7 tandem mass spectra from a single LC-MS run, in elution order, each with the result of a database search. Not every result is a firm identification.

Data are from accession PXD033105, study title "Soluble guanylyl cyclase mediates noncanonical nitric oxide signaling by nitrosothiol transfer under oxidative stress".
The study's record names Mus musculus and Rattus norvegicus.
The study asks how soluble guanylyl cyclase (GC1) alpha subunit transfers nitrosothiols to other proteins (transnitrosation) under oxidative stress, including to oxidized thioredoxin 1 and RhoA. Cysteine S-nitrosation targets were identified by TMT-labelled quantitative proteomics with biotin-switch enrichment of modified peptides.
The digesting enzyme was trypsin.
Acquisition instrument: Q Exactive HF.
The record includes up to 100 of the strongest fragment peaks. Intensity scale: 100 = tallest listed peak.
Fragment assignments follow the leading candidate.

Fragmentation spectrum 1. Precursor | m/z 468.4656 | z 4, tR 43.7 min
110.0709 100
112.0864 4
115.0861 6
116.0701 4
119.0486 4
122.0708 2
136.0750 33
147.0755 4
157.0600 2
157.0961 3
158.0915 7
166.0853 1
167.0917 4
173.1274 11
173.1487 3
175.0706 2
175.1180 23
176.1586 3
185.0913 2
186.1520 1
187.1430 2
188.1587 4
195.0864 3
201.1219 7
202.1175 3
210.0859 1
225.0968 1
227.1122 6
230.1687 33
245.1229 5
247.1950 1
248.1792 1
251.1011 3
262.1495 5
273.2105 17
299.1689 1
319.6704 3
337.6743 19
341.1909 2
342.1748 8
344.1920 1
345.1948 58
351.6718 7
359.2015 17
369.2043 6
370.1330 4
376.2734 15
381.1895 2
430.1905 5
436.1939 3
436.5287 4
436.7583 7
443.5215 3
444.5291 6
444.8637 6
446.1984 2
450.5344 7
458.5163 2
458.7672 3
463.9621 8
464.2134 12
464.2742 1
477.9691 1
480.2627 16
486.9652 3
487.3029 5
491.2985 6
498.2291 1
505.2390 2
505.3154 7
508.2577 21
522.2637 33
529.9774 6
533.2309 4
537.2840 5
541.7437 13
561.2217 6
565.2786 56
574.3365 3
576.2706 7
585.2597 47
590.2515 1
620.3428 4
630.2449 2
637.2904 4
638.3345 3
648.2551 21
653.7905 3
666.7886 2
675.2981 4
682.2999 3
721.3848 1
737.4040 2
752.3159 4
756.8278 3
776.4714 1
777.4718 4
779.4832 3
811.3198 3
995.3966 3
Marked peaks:
110.07	H immonium
112.09	R-17 immonium
136.08	Y immonium
147.08	internal-SS-28
157.06	internal-SS-18
157.10	internal-PS-28
158.09	y1-17
167.09	internal-GH-28
175.07	internal-SS
175.12	y1
185.09	internal-PS
195.09	internal-GH
225.10	internal-HS
230.17	cleaved tag
245.12	y2-17
262.15	y2
341.19	y3-18
342.17	y3-17
345.19	b1
351.67	b4^2
359.20	y3
436.19	y11^3
436.53	y11^3 13C
446.20	y7-17^2
450.53	b10^3
463.96	precursor-18^4
464.21	precursor-17^4
480.26	a2
498.23	y8^2
505.24	y4-17
508.26	b2
522.26	y4
533.23	y9-17^2
537.28	a3
541.74	y9^2
565.28	b3
585.26	y10^2
637.29	y5
653.79	y11^2
666.79	b10-17^2
675.30	b10^2
682.30	y12^2
752.32	y6
756.83	b11^2
Candidate: [TMT6plex]-DYGHSSSRDDYPSR, 99%
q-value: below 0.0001
Neutral mass: 1869.833 Da
Order not shown by the fragments: S7-R8

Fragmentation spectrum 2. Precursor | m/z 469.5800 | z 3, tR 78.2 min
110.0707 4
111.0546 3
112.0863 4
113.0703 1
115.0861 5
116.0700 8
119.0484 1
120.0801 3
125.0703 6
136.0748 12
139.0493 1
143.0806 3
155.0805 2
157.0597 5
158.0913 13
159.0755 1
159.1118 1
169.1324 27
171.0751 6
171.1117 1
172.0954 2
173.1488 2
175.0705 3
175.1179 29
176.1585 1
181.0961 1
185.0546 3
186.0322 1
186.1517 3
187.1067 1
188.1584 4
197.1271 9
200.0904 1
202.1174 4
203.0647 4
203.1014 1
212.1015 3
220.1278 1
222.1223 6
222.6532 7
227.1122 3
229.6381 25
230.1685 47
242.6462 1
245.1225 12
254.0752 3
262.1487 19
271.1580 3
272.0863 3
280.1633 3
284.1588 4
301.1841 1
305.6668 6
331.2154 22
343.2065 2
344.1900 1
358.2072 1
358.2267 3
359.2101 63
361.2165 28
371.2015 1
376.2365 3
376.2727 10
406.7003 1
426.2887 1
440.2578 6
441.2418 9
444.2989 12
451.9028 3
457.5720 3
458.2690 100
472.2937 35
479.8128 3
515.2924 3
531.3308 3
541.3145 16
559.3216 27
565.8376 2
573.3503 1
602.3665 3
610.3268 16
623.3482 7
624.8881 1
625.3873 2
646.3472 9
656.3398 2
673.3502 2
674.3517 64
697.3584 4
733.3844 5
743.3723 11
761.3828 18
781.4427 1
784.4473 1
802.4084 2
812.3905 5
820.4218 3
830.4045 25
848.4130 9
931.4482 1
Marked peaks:
112.09	R-17 immonium
157.06	internal-SS-18
158.09	y1-17
159.11	internal-VS-28
169.13	internal-PV-28
175.07	internal-SS
175.12	y1
185.05	internal-SD-18
187.11	internal-VS
197.13	internal-PV
203.06	internal-SD
229.64	y4^2
230.17	cleaved tag
245.12	y2-17
262.15	y2
271.16	y5-18^2
280.16	y5^2
284.16	internal-PVS
331.22	a1
343.21	y3-18
344.19	y3-17
359.21	b1
361.22	y3
440.26	y4-18
441.24	y4-17
444.30	a2
458.27	y4
472.29	b2
531.33	a3
541.31	b3-18
559.32	b3
646.35	y6
656.34	b4-18
674.35	b4
733.38	y7
743.37	b5-18
761.38	b5
820.42	a6
830.40	b6-18
848.41	b6
931.45	b7-18
Candidate: [TMT6plex]-EISDSSTPVSR, 99%
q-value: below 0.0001
Neutral mass: 1405.718 Da
Order not shown by the fragments: none

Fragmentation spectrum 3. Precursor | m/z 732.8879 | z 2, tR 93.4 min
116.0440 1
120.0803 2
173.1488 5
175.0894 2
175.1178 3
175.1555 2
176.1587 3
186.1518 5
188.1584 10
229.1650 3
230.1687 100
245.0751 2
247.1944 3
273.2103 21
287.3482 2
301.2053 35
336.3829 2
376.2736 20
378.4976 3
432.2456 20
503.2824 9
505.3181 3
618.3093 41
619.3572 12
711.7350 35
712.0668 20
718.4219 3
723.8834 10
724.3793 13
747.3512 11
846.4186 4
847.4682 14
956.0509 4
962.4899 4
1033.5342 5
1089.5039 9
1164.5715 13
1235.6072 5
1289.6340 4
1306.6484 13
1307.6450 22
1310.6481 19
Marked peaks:
230.17	cleaved tag
245.08	internal-DE
273.21	a1
301.21	b1
376.27	y1
432.25	b2
503.28	b3
505.32	y2
618.31	b4
619.36	y3
718.42	y4
723.88	precursor-18^2
724.38	precursor-17^2
747.35	b5
846.42	b6
847.47	y5
962.49	y6
1033.53	y7
1089.50	b8
1164.57	y8
Candidate: [TMT6plex]-AMADEVNEK[TMT6plex], 99%
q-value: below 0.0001
Neutral mass: 1463.761 Da
Order not shown by the fragments: none

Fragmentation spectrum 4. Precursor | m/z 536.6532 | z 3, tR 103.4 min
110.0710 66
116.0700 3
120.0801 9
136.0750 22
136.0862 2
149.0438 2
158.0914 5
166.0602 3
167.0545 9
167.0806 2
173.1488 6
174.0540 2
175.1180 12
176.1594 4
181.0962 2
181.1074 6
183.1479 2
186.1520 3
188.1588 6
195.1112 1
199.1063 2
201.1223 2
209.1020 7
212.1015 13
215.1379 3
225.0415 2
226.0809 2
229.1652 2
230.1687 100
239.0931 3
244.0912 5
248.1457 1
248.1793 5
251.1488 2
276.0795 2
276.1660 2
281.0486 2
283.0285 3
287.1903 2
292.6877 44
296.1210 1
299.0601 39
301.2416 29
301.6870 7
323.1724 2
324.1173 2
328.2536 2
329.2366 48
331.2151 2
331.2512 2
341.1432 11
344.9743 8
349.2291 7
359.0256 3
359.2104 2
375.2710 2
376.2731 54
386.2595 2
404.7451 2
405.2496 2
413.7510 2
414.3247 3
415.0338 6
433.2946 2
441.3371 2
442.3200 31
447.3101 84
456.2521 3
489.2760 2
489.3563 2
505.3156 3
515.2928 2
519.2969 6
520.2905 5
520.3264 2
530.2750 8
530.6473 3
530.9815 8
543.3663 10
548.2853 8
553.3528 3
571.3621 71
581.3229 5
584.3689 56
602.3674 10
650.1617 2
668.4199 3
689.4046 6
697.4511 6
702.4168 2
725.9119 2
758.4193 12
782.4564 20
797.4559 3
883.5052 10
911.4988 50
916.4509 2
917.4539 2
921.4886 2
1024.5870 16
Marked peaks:
110.07	H immonium
181.11	internal-HA-28
209.10	internal-HA
212.10	internal-PN
226.08	internal-NE-18
230.17	cleaved tag
244.09	internal-NE
251.15	internal-IH
292.69	y3^2
301.24	a1
329.24	b1
341.14	internal-EPN
349.23	y4^2
376.27	y1
404.75	y5-18^2
413.75	y5^2
414.32	a2
442.32	b2
447.31	y2
519.30	y7^2
530.65	precursor-18^3
530.98	precursor-17^3
543.37	a3
553.35	b3-18
571.36	b3
581.32	b8^2
584.37	y3
668.42	b4
697.45	y4
782.46	b5
883.51	a6
911.50	b6
1024.59	b7
Candidate: [TMT6plex]-VIEPNEIHAK[TMT6plex], 99%
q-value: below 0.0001
Protein match: Methanethiol oxidase (Selenbp1, Q8VIF7)
Neutral mass: 1606.938 Da
Order not shown by the fragments: none

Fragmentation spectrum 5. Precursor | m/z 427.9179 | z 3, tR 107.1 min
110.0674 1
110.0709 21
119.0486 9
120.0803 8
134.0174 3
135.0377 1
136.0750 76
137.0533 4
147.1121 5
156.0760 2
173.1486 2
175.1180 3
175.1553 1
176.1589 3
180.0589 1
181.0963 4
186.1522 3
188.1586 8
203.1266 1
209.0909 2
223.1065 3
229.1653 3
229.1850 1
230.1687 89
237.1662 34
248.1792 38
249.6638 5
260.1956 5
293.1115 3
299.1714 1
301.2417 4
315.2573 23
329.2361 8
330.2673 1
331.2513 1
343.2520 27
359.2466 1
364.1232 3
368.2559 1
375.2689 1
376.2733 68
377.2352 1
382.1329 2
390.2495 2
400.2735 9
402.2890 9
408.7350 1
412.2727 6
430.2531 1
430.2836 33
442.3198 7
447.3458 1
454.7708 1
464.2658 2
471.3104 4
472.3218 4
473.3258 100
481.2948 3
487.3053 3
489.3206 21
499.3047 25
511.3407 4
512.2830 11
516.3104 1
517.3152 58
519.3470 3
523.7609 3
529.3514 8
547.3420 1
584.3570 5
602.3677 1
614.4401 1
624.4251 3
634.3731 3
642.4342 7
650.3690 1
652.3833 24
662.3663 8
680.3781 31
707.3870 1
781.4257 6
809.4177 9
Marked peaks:
136.08	Y immonium
230.17	cleaved tag
237.17	y2^2
293.11	internal-YE
315.26	a1
343.25	b1
359.25	y1-17
376.27	y1
402.29	a2
412.27	b2-18
430.28	b2
473.33	y2
489.32	a3
499.30	b3-18
517.32	b3
584.36	y3-18
602.37	y3
652.38	a4
662.37	b4-18
680.38	b4
781.43	a5
809.42	b5
Candidate: [TMT6plex]-LSSYEPK[TMT6plex], 99%
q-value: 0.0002
Neutral mass: 1280.732 Da
Order not shown by the fragments: none

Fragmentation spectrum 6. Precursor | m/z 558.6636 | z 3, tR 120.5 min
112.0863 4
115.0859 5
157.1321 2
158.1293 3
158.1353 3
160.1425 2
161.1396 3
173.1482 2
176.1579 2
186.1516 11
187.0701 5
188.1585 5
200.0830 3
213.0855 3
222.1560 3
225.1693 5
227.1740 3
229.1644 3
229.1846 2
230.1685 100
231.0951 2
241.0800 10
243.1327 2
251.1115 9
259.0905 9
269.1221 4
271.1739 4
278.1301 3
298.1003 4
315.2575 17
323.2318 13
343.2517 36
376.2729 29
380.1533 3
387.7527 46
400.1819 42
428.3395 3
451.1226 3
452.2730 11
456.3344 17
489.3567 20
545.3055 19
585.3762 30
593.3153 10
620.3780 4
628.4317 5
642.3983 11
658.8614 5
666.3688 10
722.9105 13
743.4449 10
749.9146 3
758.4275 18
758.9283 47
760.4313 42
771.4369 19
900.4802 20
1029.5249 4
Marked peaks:
112.09	R-17 immonium
187.07	internal-EG
230.17	cleaved tag
231.10	internal-EE-28
241.08	internal-EE-18
243.13	internal-LE
259.09	internal-EE
315.26	a1
323.23	y3^2
343.25	b1
376.27	y1
387.75	y4^2
428.34	a2
452.27	y5^2
456.33	b2
489.36	y2
545.31	y7^2
585.38	b3
593.32	b8^2
628.43	y3-17
642.40	b4
666.37	y9^2
743.44	a5
771.44	b5
900.48	b6
1029.52	b7
Candidate: [TMT6plex]-LLEGEEERLK[TMT6plex], 99%
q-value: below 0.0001
Neutral mass: 1672.969 Da
Order not shown by the fragments: none

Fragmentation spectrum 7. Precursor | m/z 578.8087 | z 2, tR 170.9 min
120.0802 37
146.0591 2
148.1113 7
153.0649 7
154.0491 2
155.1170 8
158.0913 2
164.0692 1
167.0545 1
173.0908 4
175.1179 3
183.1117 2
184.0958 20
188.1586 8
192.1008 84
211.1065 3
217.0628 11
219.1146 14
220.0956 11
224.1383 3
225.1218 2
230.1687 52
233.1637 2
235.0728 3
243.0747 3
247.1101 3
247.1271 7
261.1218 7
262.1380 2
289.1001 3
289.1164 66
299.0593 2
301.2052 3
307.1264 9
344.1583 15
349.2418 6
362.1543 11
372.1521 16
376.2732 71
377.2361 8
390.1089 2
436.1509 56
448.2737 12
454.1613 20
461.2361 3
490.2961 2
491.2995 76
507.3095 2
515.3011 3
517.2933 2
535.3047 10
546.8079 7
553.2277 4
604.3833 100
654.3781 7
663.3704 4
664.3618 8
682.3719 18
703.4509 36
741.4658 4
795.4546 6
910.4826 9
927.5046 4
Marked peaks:
120.08	F immonium
230.17	cleaved tag
376.27	y1
491.30	y2
553.23	b4
604.38	y3
Candidate: [Acetyl]-FYEALDK[TMT6plex], 70%
Neutral mass: 1155.603 Da